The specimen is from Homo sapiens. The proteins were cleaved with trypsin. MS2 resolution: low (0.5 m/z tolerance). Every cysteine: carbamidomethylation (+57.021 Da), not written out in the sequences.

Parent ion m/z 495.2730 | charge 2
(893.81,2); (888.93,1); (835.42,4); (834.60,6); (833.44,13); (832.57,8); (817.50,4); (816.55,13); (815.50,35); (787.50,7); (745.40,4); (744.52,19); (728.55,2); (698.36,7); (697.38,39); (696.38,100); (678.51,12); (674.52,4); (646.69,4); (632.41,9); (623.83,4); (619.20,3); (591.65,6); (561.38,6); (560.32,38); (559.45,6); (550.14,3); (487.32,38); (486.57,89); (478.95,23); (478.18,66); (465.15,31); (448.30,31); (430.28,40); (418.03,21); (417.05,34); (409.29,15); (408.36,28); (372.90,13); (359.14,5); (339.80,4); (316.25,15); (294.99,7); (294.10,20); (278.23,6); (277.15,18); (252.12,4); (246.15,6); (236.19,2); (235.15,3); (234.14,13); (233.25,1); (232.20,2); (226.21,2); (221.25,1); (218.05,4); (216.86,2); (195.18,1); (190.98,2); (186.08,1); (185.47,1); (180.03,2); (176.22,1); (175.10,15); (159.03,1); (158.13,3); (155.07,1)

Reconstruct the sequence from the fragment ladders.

A precursor at m/z 495.2730 with charge 2+ means a neutral mass of 988.531 Da.

y series, C-terminal residue first, counted from water plus a proton (19.018):
y1 175.10: +156.08 = R
y2 246.15: +71.05 = A
y3 359.14: +112.99 = L/I
y4 430.28: +71.14 = A
y5 559.45: +129.17 = E
y6 696.38: +136.93 = H
MH+ minus the last y ion: 293.16 = perhaps H + R (order unknown)

b ions in order from the N-terminus, measured from a proton (1.007):
b2 294.10: +293.09 = perhaps H + R (order unknown)
b4 560.32: +266.22 = perhaps E + H (order unknown)
b6 744.52: +184.20 = perhaps A + L/I, or P + S (order unknown)
b7 815.50: +70.98 = A
Gap between the last b ion and the whole peptide (MH+, less water): 156.03 = R

Together the steps give [gap 293.09]HEALAR, with each open stretch written as its mass. Any L could be I.

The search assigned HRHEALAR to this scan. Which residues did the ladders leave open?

The gap of 293.09 is HR, calculated 293.160.
The whole peptide comes to 988.531 Da, against 988.531 measured.

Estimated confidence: 99%
Peak identities: 158.13: y1-17, 175.10: y1, 246.15: y2, 277.15: b2-17, 294.10: b2, 316.25: b5^2, 359.14: y3, 372.90: b6^2, 408.36: b7^2, 430.28: y4, 486.57: precursor-18^2, 559.45: y5, 560.32: b4, 561.38: b4+i, 696.38: y6, 697.38: y6+i, 744.52: b6, 745.40: b6+i, 787.50: a7, 815.50: b7, 816.55: b7+i